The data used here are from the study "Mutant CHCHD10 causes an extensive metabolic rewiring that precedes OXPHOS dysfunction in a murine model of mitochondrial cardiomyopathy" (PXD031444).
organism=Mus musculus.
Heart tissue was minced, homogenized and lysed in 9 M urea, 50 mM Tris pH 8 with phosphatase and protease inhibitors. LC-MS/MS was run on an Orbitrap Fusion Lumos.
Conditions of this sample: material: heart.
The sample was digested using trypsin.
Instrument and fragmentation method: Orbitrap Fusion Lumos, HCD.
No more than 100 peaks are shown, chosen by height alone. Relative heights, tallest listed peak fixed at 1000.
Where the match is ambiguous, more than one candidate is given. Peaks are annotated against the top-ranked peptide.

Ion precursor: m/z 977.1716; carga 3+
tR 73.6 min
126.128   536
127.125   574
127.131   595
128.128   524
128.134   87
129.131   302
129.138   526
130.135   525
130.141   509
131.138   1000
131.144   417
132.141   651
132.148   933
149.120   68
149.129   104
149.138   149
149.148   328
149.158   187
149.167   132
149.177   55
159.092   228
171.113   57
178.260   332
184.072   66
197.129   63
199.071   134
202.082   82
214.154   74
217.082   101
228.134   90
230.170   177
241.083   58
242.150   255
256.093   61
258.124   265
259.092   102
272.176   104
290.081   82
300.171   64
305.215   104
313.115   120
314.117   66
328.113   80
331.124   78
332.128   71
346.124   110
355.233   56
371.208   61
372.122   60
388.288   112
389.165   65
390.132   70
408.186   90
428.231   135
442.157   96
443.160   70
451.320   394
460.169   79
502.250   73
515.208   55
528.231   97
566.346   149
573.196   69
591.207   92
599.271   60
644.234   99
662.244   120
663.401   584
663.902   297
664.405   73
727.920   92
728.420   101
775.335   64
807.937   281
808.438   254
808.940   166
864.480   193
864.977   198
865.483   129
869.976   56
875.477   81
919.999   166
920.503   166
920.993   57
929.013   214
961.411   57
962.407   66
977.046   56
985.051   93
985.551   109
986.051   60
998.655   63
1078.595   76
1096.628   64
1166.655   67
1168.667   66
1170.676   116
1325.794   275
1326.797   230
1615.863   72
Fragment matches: reporter ion (131.14), reporter ion (132.15), reporter ion (132.14), reporter ion (127.13), y6++ (663.40), reporter ion (127.13), reporter ion (126.13), reporter ion (129.14), reporter ion (130.14), reporter ion (128.13), reporter ion (130.14), reporter ion (131.14), y1 (451.32), reporter ion (129.13), y6++ 13C (663.90), y8++ (807.94), y6 (1325.79), y8++ 13C (808.44), y6 13C (1326.80), imm. W (159.09), y9++ 13C (864.98), y9++ (864.48), y10-NH3++ (920.00), y10-NH3++ 13C (920.50), y8++ 13C2 (808.94), y2 (566.35), internal WLQ (428.23), y9++ 13C2 (865.48), internal SEE (346.12), y11++ 13C (985.55), whole tag (305.22), y7++ 13C (728.42), y11++ (985.05), y7++ (727.92), b3 (228.13), reporter ion (128.13), internal GGS (202.08), internal PTEK[TMTpro]D (875.48), internal SEE-H2O (328.11), internal GGSE (331.12), internal MAWL (502.25), y6++ 13C2 (664.41), internal EMA (332.13), internal EEM (390.13), internal GGS-H2O (184.07), b9 13C (962.41), internal EMA-H2O (314.12), internal MAW (389.17), b8 (775.34), y3 (998.66), internal AWL (371.21), internal EEM-H2O (372.12), y11++ 13C2 (986.05), b9 (961.41), b2 (171.11), internal LQI (355.23)
Candidate peptides:
  IGGSEEMAWLQIC[Carbamidomethyl]EPTEK[TMTpro]DK[TMTpro] (very high)
Modified residues: carbamidomethylation on C13, a TMTpro tag on K18 and a TMTpro tag on K20
Calculated monoisotopic mass: 2928.4858 Da
Matched intensity: 73%
Bonds covered: 11 of 19
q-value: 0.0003
Taxon: Mus musculus
Neutral mass: 2928.493 Da
Stretches of unproven order: I1-G2, S4-A8, L10-Q11, P15-E17